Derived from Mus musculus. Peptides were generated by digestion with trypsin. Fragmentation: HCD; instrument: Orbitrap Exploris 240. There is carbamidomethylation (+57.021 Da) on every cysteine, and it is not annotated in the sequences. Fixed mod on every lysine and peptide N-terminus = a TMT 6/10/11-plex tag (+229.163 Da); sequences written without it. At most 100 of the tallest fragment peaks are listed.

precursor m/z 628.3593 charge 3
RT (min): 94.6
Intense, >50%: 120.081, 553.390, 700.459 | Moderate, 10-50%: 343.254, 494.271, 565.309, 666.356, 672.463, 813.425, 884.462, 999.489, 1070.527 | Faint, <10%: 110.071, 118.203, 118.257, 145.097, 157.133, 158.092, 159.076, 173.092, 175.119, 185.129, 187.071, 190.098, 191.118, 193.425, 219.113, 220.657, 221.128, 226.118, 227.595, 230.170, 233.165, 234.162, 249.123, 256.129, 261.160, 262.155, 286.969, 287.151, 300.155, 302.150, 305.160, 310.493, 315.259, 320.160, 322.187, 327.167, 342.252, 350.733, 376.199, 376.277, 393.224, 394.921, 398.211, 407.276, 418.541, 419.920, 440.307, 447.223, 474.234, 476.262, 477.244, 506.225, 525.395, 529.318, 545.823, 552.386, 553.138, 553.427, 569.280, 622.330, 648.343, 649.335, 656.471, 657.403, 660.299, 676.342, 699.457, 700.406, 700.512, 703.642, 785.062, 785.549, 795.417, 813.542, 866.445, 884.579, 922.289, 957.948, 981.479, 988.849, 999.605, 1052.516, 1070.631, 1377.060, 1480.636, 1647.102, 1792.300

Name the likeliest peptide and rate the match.
LPIFIADAFTATAFR
Reliability: 0.99

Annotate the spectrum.
700.46 = b4, 120.08 = F immonium, 553.39 = b3, 666.36 = y6, 343.25 = b1, 813.43 = y7, 565.31 = y5, 1070.53 = y10, 672.46 = a4, 884.46 = y8, 999.49 = y9, 494.27 = y4, 175.12 = y1, 813.54 = b5, 525.40 = a3, 305.16 = y2-NH3, 999.61 = b7, 230.17 = whole tag, 300.16 = internal IAD, 315.26 = a1, 440.31 = b2, 191.12 = internal AF-CO, 158.09 = y1-NH3, 233.17 = internal IF-CO, 393.22 = y3, 187.07 = internal AD, 981.48 = y9-H2O, 1052.52 = y10-H2O, 866.45 = y8-H2O, 302.15 = internal AFT-H2O, 221.13 = internal FT-CO, 795.42 = y7-H2O, 884.58 = b6, 159.08 = internal AD-CO, 157.13 = internal IA-CO, 322.19 = y2, 173.09 = internal TA, 447.22 = internal FIAD, 219.11 = internal AF, 785.55 = a5, 249.12 = internal FT, 185.13 = internal IA, 477.24 = y4-NH3, 376.20 = y3-NH3, 145.10 = internal TA-CO, 398.21 = y7-H2O^2, 649.34 = y6-NH3, 320.16 = internal AFT, 476.26 = y4-H2O, 648.34 = y6-H2O, 261.16 = internal IF

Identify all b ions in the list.
b1, b2, b3, b4, b5, b6 and b7.

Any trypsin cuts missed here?
No missed cleavages.